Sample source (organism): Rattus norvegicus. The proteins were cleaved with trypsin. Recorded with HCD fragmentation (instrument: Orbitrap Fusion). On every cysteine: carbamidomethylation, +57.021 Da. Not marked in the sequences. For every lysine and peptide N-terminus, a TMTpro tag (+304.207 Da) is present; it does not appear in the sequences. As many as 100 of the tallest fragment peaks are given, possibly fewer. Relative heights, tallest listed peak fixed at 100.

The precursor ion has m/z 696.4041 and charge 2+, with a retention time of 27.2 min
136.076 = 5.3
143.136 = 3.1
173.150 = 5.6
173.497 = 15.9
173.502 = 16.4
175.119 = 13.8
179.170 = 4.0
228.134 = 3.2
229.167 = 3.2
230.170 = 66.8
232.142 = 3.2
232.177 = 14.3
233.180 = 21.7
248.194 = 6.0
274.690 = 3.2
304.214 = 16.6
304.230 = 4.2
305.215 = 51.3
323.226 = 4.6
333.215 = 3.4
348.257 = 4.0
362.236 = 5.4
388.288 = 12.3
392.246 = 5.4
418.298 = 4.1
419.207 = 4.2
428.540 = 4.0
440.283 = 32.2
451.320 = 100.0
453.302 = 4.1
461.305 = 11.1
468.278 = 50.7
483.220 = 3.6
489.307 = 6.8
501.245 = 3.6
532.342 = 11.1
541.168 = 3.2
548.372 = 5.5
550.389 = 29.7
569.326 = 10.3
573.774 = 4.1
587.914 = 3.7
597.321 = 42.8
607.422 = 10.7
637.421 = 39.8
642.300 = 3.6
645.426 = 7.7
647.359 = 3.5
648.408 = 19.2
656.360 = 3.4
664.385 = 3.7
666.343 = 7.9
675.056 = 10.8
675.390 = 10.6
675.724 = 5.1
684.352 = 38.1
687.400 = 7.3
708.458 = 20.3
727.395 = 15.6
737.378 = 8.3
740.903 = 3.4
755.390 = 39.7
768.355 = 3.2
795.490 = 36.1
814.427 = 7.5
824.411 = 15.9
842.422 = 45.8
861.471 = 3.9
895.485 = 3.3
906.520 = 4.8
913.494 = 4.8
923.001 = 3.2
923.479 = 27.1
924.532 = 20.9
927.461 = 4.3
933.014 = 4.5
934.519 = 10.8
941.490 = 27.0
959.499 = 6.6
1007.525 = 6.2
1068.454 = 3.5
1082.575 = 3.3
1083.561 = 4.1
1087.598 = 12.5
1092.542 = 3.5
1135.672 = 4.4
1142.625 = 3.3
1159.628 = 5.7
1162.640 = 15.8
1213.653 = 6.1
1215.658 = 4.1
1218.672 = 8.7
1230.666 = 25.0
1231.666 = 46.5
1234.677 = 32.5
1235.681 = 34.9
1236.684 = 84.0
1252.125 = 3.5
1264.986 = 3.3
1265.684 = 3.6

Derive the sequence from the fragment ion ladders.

Charge 2+ and m/z 696.4041 put the neutral mass of the precursor at 1390.794 Da.

The y series is read from the C-terminus and starts from water plus a proton (19.018):
y1 451.320: +432.302 = K(+304.21)
y2 550.389: +99.069 = V
y3 637.421: +87.032 = S
y4 708.458: +71.037 = A
y5 795.490: +87.032 = S
y6 924.532: +129.042 = E
Delta mass, final y ion to intact peptide (MH+): 467.27 = Y with the terminal +304.21

b ladder (N-terminus first), start = proton (1.007):
b1 468.278: +467.271 = Y with the terminal +304.21
b2 597.321: +129.043 = E
b3 684.352: +87.031 = S
b4 755.390: +71.038 = A
b5 842.422: +87.032 = S
b6 941.490: +99.068 = V
What is left from the last b ion to MH+ less water: 432.30 = K(+304.21)

Peptide match YESASVK; calc. mass 1390.795 Da.

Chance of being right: 99%
Fragment matches: 451.320 [y1], 550.389 [y2], 637.421 [y3], 708.458 [y4], 795.490 [y5], 924.532 [y6], 468.278 [b1], 597.321 [b2], 684.352 [b3], 755.390 [b4], 842.422 [b5], 941.490 [b6], 906.520 [y6-H2O], 666.343 [b3-H2O], 737.378 [b4-H2O], 824.411 [b5-H2O], 923.479 [b6-H2O], 440.283 [a1], 569.326 [a2], 656.360 [a3], 727.395 [a4], 814.427 [a5], 913.494 [a6], 687.400 [prec-H2O 2+], 136.076 [immonium Y], 305.215 [intact tag]